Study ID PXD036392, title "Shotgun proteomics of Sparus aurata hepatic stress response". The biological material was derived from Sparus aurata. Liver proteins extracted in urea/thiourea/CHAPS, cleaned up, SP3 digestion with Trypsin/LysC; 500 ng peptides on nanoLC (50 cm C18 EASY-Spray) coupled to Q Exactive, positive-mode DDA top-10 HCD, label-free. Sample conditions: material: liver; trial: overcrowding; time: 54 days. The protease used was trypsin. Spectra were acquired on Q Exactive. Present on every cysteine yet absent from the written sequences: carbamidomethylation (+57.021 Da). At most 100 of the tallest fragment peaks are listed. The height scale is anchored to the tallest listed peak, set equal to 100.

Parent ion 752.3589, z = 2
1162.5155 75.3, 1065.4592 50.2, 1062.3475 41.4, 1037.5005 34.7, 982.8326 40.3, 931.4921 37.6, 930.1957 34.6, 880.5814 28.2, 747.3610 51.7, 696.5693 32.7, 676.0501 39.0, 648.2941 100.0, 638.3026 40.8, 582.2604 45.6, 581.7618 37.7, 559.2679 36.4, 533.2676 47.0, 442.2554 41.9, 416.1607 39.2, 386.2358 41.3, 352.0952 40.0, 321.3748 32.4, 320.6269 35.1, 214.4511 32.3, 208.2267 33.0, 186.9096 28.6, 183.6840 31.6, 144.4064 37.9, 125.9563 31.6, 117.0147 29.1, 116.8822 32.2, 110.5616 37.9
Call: LDLPSCAVDAASER
Probability: 0.90
Runners-up: none close
Formula: C61H102N18O24S
Calculated mass: 1502.7035 Da
Bond coverage: 6 of 13
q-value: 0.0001
Assignments:
mz,ion
533.2676,y5+
648.2941,y6+
747.3610,y7+
1065.4592,y10+
1162.5155,y11+
581.7618,y11++
638.3026,y12++
416.1607,int(PSCA)
582.2604,y11++ M+1